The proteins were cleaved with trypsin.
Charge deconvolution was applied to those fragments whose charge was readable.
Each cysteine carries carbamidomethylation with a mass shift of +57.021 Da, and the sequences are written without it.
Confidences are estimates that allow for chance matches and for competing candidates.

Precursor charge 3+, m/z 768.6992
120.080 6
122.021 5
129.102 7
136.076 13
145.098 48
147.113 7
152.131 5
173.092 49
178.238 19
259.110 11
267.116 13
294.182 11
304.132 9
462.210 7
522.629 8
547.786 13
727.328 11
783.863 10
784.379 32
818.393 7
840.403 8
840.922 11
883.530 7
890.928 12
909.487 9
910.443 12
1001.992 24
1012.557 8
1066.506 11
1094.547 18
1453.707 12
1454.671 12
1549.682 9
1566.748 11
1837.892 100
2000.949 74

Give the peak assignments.
120.080,F immonium
129.102,y1-H2O
136.076,Y immonium
145.098,a2
147.113,y1
173.092,b2
294.182,y2
304.132,b3
547.786,y10^2
727.328,y13^2
783.863,y14^2
840.403,y15^2
890.928,y16^2
910.443,y17-H2O^2
1066.506,y19^2
1094.547,y10
1566.748,y14
1837.892,y17
2000.949,y18

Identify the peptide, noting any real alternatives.
1. TAMYGTLLEDDLRGDTSGNFK (confidence 0.99)

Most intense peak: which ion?
The identity of the m/z 1837.892 peak is y17: the last 17 residues (GTLLEDDLRGDTSGNFK), charge 1+.